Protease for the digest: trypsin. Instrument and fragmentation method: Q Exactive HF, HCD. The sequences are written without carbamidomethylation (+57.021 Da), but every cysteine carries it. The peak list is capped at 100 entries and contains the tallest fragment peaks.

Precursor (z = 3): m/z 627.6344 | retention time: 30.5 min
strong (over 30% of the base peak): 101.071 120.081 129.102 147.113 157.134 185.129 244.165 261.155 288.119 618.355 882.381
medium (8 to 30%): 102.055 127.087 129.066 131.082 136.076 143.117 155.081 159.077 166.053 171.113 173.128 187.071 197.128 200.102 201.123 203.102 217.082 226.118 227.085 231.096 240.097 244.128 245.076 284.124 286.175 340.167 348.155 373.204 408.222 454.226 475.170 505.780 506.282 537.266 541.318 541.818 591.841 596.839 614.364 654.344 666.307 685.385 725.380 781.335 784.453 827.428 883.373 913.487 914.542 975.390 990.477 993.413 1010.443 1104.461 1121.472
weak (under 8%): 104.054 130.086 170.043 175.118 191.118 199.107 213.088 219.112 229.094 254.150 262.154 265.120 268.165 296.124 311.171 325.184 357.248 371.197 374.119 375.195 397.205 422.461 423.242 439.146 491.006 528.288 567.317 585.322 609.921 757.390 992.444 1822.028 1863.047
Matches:
* ALTEGLSAQQTDEEFNK, almost certain, 99%
Mods: none
Calculated monoisotopic mass: 1879.8800 Da
Mass error: +0.8 ppm
Bonds covered: 11 of 16
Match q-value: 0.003
Precursor neutral mass: 1879.881 Da
Order taken from the database: A1-L2, E4-L6, S7-Q9
Assignments:
immonium Q: 101.071
immonium E: 102.055
immonium F: 120.081
y1-H2O: 129.102
y1-NH3: 130.086
y2 2+: 131.082
y1: 147.113
a2: 157.134
b2: 185.129
y2-NH3: 244.128
y2: 261.155
b3-H2O: 268.165
b3: 286.175
internal TEG: 288.119
internal DEE: 374.119
b4-H2O: 397.205
y3: 408.222
b5-H2O: 454.226
y4: 537.266
b6-H2O: 567.317
b6: 585.322
b7-H2O: 654.344
y5: 666.307
b8-H2O: 725.380
y6: 781.335
y7: 882.381
y8-H2O: 992.444
y8-NH3: 993.413
y8: 1010.443
y9-NH3: 1121.472